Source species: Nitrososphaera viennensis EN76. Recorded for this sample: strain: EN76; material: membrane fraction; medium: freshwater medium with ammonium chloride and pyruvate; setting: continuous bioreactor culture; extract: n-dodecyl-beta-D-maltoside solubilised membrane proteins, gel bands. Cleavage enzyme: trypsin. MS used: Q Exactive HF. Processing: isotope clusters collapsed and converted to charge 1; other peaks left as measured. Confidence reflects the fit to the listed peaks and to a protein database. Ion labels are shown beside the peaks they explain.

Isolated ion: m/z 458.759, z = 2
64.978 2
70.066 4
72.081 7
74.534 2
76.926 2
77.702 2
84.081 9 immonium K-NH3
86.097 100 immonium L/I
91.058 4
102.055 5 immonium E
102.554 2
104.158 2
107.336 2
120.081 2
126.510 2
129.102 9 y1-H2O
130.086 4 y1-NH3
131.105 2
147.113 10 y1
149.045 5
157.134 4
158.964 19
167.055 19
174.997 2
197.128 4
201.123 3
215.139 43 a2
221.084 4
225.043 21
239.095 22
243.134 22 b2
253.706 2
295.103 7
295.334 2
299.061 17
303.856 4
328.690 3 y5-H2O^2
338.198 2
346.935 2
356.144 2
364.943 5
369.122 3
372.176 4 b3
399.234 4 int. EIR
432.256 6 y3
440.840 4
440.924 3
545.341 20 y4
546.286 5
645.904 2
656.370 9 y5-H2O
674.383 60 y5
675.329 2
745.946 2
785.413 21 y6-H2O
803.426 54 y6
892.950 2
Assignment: LEEIREK
Probability correct: 99%
Modified residues: none
Formula: C39H69N11O14
Calculated monoisotopic mass: 915.5025 Da
Bonds covered: 5 of 6
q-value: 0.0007
From protein: Putative pre-mRNA processing ribonucleoprotein, snoRNA-binding domain (NVIE_017460, A0A060HHE1)
Position in protein: 372-378
Protein's organism: Nitrososphaera viennensis
Neutral mass: 915.503 Da